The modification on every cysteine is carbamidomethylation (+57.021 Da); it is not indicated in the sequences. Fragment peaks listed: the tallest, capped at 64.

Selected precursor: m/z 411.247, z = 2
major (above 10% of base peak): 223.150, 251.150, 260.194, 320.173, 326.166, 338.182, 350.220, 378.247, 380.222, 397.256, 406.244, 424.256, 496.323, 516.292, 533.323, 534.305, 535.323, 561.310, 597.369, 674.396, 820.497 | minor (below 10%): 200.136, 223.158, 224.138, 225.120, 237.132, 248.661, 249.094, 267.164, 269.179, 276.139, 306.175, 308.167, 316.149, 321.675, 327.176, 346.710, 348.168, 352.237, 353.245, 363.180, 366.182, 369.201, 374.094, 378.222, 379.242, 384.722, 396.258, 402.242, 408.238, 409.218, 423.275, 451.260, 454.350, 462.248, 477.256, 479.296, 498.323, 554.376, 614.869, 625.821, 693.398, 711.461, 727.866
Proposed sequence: [-17.0265]-QLTVHLK (90%)
Monoisotopic mass: 820.4807 Da
Intensity explained: 39%
Protein: ABC transporter ATP-binding protein (CCNA_03483, A0A0H3CCD9)
Residues: 235-241
Species: Caulobacter vibrioides
Residues the ladder does not order: Q1-L2, L6-K7
What each peak is: {"y3": 397.26, "y5": 597.37, "internal TVH": 338.18, "y4": 496.32, "y2": 260.19, "b3": 326.17, "y3-NH3": 380.22, "y3-H2O": 379.24, "y4++": 248.66, "precursor-H2O++": 402.24, "y4-NH3": 479.30, "internal LTVH": 451.26, "b2": 225.12}

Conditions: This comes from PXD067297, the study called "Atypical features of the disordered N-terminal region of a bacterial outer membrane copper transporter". Sample species: Caulobacter vibrioides NA1000. The sample: strain: NA1000; medium: PYE. Digestion protease: trypsin. Run on timsTOF Pro.